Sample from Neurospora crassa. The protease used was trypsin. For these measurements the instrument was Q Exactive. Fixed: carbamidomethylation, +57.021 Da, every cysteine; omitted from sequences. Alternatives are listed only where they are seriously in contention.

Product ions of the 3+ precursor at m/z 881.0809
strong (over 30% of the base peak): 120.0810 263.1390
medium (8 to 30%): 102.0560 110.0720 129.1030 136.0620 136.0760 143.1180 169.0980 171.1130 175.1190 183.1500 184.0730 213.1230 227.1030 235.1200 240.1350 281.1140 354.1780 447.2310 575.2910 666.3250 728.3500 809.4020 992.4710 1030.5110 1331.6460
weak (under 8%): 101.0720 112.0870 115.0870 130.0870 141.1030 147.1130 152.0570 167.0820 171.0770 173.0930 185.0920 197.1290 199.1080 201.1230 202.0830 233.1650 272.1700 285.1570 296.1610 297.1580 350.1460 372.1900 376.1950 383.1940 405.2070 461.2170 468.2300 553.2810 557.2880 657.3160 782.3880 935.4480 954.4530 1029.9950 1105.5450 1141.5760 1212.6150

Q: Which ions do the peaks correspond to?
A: 101.07 (imm Q), 102.06 (imm E), 110.07 (imm H), 112.09 (imm R-NH3), 143.12 (a2), 171.11 (b2), 175.12 (y1), 184.07 (internal GSG-H2O), 202.08 (internal GSG), 285.16 (b3), 350.15 (internal PHD), 354.18 (b4-H2O), 372.19 (b4), 376.20 (y4), 405.21 (y8++), 447.23 (y5), 468.23 (y10-H3PO4++), 553.28 (y12-H3PO4++), 575.29 (y6), 657.32 (internal PHDHGL), 666.33 (y14-H3PO4++), 809.40 (y8), 935.45 (y10-H3PO4), 954.45 (b9-NH3), 992.47 (y11-H3PO4), 1030.00 (y21-H3PO4++), 1105.55 (y12-H3PO4), 1141.58 (b11), 1212.62 (b12), 1331.65 (y14-H3PO4)

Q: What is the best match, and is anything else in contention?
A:
1) AVNSLPHDHGLAPEIGGS(ph)PHQAGSGR, very strong